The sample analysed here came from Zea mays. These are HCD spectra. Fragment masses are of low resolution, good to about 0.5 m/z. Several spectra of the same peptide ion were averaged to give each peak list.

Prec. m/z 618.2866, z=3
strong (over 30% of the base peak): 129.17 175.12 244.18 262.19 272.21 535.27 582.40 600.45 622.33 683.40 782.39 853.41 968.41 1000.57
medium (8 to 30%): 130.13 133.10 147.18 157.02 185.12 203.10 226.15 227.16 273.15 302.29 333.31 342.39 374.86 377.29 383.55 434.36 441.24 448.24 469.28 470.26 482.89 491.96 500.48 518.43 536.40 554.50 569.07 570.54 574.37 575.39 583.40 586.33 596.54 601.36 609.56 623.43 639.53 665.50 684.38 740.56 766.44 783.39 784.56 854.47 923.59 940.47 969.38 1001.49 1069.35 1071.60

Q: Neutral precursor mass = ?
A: 1851.838 Da; that is (m/z − 1.00728) times 3.

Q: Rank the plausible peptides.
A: SRPGALTTTDAC(cam)SSADSR - 0.99

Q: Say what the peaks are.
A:
175.12,y1+
226.15,b2-H2O+
227.16,b2-NH3+
244.18,b2+
262.19,y2+
342.39,b7++
377.29,y3+
434.36,b9-H2O++
448.24,y4+
469.28,b5+
470.26,b5+ iso1
491.96,b10-H2O++
535.27,y5+
582.40,b6+
583.40,b6+ iso1
622.33,y6+
623.43,y6+ iso1
665.50,b7-H2O+
683.40,b7+
684.38,b7+ iso1
766.44,b8-H2O+
782.39,y7+
783.39,y7+ iso1
784.56,b8+
853.41,y8+
854.47,y8+ iso1
968.41,y9+
969.38,y9+ iso1
1000.57,b10+
1001.49,b10+ iso1
1069.35,y10+
1071.60,b11+